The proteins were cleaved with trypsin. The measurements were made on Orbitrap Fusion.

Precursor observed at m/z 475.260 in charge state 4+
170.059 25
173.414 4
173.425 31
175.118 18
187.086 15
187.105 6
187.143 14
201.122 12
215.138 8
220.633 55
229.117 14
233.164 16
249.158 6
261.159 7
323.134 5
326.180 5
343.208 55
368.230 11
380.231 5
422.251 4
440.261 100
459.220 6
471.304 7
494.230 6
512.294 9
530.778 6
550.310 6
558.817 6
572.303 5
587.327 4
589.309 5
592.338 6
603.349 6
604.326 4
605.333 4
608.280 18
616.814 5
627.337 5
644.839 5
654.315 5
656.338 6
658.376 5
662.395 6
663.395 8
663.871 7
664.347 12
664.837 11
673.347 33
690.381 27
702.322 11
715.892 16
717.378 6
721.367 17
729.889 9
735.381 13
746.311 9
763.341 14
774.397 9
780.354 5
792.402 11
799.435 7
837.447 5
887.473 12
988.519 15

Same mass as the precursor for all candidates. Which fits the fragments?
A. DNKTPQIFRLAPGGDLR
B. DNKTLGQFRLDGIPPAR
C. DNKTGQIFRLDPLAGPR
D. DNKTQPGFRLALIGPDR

Select B (DNKTLGQFRLDGIPPAR). Totals of matched b and y ions: 2 for A, 12 for B, 5 for C and 2 for D.

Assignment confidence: high, 99%
Fragment matches: 440.261 is y4, 343.208 is y3, 220.633 is y4 2+, 673.347 is b12 2+, 175.118 is y1, 721.367 is b13-NH3 2+, 229.117 is int(LD), 187.143 is int(TL-CO), 664.347 is b12-H2O 2+, 201.122 is int(LD-CO), 664.837 is b12-NH3 2+, 729.889 is b13 2+, 215.138 is int(TL), 663.871 is y12 2+, 459.220 is b4, 530.778 is b9 2+, 644.839 is b11 2+, 326.180 is y3-NH3, 572.303 is b5, 587.327 is b10 2+, 422.251 is y4-H2O